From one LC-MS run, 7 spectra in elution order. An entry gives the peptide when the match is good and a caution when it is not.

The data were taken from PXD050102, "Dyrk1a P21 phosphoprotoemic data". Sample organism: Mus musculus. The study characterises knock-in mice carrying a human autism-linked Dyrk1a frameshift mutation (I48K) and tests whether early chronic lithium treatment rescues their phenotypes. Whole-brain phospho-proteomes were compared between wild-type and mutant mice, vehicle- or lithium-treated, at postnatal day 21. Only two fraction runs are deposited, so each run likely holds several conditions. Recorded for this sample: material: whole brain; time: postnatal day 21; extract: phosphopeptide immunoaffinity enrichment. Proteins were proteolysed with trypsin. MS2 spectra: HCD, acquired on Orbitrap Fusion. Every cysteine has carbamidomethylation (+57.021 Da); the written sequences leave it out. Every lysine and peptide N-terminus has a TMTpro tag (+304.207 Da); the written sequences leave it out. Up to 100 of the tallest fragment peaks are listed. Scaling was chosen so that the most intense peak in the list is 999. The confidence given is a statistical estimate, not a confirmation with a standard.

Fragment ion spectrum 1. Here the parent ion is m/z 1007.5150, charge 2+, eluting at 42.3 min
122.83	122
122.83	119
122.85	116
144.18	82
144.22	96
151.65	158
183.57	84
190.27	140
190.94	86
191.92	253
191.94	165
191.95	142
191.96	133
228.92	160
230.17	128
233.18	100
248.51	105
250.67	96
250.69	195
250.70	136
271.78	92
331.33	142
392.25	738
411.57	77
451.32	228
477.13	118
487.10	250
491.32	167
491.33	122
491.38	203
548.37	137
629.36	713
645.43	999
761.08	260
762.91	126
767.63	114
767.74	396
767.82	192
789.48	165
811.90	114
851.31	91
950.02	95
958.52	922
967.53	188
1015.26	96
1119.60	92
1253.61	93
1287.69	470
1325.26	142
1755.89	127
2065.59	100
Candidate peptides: {"SPGT[+79.9663]PAGEGSGSPPK": 0.99}
Mods: phosphorylation on T4
Calculated mass: 2013.0065 Da
Precursor error: +4.4 ppm
Bonds covered: 7 of 14
Peak annotations:
ion	m/z
b1	392.25
y1	451.32
y2	548.37
b4-H3PO4	629.36
y3	645.43
y14-H3PO4++	762.91
y5	789.48
prec-H3PO4++	958.52
y9	1119.60
y11	1287.69

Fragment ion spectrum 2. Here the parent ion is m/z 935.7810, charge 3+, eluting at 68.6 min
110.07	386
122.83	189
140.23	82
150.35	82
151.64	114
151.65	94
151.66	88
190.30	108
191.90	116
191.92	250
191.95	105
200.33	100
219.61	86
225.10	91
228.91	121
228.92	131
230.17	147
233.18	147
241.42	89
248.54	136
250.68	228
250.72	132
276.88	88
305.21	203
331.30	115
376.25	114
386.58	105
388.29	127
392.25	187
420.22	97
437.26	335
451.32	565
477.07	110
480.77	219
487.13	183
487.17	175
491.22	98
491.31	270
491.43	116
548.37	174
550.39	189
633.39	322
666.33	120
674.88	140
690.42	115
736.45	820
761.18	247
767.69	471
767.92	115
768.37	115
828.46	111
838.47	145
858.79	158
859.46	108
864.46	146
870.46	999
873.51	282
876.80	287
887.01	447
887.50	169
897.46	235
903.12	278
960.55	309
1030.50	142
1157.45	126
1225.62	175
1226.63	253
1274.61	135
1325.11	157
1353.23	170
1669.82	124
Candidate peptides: {"SIQGS[+79.9663]S[+79.9663]TSSSASSTLSHGEVK": 0.15, "SIQGS[+79.9663]STS[+79.9663]SSASSTLSHGEVK": 0.10, "SIQGSS[+79.9663]TS[+79.9663]SSASSTLSHGEVK": 0.10, "SIQGS[+79.9663]STSS[+79.9663]SASSTLSHGEVK": 0.05}
Peak annotations for the first candidate:
ion	m/z
immonium H	110.07
tag ion	305.21
b1	392.25
y5++	437.26
y1	451.32
y6++	480.77
y2	550.39
b3	633.39
y10++	674.88
b4	690.42
y4	736.45
y5	873.51
prec-H3PO4+++	903.12
y6	960.55

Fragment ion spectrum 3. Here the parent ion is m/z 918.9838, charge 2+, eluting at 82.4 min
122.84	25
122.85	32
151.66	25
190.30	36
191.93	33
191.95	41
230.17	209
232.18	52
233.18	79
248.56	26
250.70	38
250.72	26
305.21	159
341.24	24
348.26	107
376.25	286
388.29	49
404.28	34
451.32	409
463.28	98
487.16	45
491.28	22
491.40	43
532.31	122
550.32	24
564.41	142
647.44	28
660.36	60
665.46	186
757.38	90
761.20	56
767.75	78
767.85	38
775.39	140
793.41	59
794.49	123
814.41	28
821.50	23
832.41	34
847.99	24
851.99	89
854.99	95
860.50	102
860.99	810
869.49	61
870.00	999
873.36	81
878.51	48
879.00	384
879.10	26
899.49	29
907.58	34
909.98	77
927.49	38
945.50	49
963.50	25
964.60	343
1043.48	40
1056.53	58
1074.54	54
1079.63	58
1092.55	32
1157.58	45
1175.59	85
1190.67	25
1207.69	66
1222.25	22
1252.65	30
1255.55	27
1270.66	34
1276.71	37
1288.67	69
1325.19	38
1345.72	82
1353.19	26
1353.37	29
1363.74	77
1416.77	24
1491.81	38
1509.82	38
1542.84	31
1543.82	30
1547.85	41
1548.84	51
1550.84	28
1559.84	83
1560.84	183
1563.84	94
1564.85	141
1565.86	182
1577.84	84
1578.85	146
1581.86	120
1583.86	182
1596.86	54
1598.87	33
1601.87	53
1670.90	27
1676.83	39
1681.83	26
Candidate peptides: {"ASS[+79.9663]QDGLETLK": 0.99}
Mods: phosphorylation on S3
Calculated mass: 1835.9527 Da
Precursor error: +0.2 ppm
Bonds covered: 10 of 10
Peak annotations:
ion	m/z
tag ion	305.21
a1	348.26
b1	376.25
y1	451.32
b2	463.28
b3-H3PO4	532.31
y2	564.41
y3-H2O	647.44
b4-H3PO4	660.36
y3	665.46
b5-H3PO4	775.39
y4	794.49
b6-H3PO4	832.41
prec-H3PO4++	870.00
b5	873.36
y5	907.58
prec-H2O++	909.98
b7-H3PO4	945.50
y6	964.60
b7	1043.48
b8-H3PO4	1074.54
y7	1079.63
b9-H3PO4	1175.59
y8-NH3	1190.67
y8	1207.69
b9-H2O	1255.55
y9-H3PO4	1276.71
b10-H3PO4	1288.67
y10-H3PO4	1363.74

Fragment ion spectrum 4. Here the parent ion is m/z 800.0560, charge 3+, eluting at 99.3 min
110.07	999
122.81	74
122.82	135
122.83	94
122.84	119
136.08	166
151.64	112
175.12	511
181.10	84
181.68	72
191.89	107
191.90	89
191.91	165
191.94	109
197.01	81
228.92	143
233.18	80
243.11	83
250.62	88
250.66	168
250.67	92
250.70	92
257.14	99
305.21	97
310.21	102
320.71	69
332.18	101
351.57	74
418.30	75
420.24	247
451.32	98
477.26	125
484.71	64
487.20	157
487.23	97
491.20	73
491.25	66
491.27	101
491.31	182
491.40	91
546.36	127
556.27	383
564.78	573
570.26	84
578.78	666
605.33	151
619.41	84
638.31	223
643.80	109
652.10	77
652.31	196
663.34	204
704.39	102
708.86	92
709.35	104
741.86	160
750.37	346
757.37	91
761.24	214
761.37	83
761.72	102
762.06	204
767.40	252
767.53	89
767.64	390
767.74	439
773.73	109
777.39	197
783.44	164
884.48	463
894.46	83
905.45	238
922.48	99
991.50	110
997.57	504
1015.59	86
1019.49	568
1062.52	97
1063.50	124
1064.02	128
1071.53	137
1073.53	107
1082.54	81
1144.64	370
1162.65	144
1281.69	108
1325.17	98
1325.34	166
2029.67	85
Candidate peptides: {"DGWNQNHFIT[+79.9663]PVSTLER": 0.99}
Mods: phosphorylation on T10
Calculated mass: 2397.1439 Da
Precursor error: +0.9 ppm
Bonds covered: 12 of 16
Peak annotations:
ion	m/z
immonium H	110.07
y1	175.12
internal-NQ	243.11
tag ion	305.21
b1	420.24
b2	477.26
b7-NH3++	570.26
b7++	578.78
y5	605.33
b8-NH3++	643.80
b8++	652.31
b3	663.34
y6	704.39
b9++	708.86
b9++ 13C	709.35
b10-H3PO4++	750.37
prec-H3PO4+++	767.40
prec-H3PO4+++ 13C	767.74
b4	777.39
y7-H2O	783.44
y8-H3PO4	884.48
b5	905.45
a6	991.50
y9-H3PO4	997.57
b6	1019.49
y10-H3PO4	1144.64
y11-H3PO4	1281.69

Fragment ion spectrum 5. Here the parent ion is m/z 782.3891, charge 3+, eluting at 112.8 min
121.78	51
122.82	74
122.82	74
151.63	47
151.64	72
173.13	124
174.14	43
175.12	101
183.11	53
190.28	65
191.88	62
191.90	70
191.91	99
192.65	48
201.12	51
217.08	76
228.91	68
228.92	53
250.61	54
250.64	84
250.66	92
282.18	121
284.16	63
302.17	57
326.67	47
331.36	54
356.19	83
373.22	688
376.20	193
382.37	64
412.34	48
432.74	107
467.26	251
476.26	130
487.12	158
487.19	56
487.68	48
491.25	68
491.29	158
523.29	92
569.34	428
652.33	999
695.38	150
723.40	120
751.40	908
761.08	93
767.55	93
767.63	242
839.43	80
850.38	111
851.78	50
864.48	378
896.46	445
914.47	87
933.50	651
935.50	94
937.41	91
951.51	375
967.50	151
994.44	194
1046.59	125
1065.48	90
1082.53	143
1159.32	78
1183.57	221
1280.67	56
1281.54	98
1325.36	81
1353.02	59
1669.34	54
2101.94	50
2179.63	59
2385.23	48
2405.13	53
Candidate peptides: {"SMEVLSITDAGSGGS[+79.9663]PVPTR": 0.99}
Mods: phosphorylation on S15
Calculated mass: 2344.1306 Da
Precursor error: +6.3 ppm
Bonds covered: 13 of 19
Peak annotations:
ion	m/z
internal-LS-CO	173.13
y1	175.12
internal-LS-H2O	183.11
internal-LS	201.12
internal-TD	217.08
internal-SIT-H2O	284.16
internal-SIT	302.17
y3-NH3	356.19
y3	373.22
b2	523.29
y5	569.34
b3	652.33
y7-H3PO4	695.38
a4	723.40
b4	751.40
y9-H3PO4	839.43
y8	850.38
b5	864.48
y10-H3PO4	896.46
b6-H2O	933.50
y9	937.41
b6	951.51
y11-H3PO4	967.50
y10	994.44
b7-H2O	1046.59
y11	1065.48
y12-H3PO4	1082.53
y13-H3PO4	1183.57
b9	1280.67
y13	1281.54

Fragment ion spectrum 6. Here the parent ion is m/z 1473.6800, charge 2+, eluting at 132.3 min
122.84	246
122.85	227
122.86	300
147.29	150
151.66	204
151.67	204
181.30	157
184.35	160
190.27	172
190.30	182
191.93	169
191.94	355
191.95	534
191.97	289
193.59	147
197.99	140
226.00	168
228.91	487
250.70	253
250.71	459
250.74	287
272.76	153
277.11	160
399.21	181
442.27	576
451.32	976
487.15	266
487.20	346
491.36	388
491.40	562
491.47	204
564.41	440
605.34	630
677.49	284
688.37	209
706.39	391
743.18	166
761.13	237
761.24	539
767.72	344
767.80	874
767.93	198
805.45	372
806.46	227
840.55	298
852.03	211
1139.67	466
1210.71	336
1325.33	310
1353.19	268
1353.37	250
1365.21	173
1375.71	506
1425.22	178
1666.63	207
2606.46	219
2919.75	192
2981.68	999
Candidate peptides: {"HYTVGS[+79.9663]YDS[+79.9663]FDAPSDYIIK": 0.40, "HYTVGSY[+79.9663]DS[+79.9663]FDAPSDYIIK": 0.25, "HYTVGS[+79.9663]Y[+79.9663]DSFDAPSDYIIK": 0.25}
Peak annotations for the first candidate:
ion	m/z
b1	442.27
y1	451.32
y2	564.41
b2	605.34
y3	677.49
b3-H2O	688.37
b3	706.39
b4	805.45
y4	840.55
y7	1139.67
y8	1210.71

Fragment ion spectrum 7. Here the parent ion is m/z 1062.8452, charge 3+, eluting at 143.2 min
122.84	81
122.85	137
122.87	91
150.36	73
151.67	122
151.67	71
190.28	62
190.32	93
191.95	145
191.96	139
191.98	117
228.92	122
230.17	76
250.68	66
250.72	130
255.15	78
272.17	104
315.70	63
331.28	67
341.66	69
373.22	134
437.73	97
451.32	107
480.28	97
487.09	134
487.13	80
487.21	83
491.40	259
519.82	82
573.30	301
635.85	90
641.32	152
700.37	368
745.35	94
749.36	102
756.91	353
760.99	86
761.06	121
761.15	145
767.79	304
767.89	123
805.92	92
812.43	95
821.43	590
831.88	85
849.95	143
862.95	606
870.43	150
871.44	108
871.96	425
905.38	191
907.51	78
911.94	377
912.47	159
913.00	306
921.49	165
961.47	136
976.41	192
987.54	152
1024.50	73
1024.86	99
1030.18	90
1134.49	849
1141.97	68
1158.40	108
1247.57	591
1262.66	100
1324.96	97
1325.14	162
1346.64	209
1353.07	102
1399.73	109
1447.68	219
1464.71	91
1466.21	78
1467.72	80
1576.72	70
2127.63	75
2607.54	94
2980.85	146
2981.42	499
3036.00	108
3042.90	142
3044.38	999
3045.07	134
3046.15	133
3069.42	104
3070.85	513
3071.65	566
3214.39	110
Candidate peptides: {"SRPCS[+79.9663]LPVSELETVIASACGDAETPR": 0.65, "S[+79.9663]RPCSLPVSELETVIASACGDAETPR": 0.30}
Peak annotations for the first candidate:
ion	m/z
y2-NH3	255.15
y2	272.17
y3	373.22
b5-H3PO4++	437.73
y5	573.30
b9-H3PO4++	635.85
b8++	641.32
b10-H3PO4++	700.37
y7	745.35
b10++	749.36
b11-H3PO4++	756.91
b12-H3PO4++	821.43
b12++	870.43
b13-H3PO4++	871.96
y8	905.38
b13-H2O++	911.94
b14-H3PO4++	921.49
b14-H2O++	961.47
y9	976.41
b6-H3PO4	987.54
prec-H3PO4+++	1030.18
y11	1134.49
y12	1247.57
y13	1346.64
b10-H3PO4	1399.73
y14	1447.68
y15	1576.72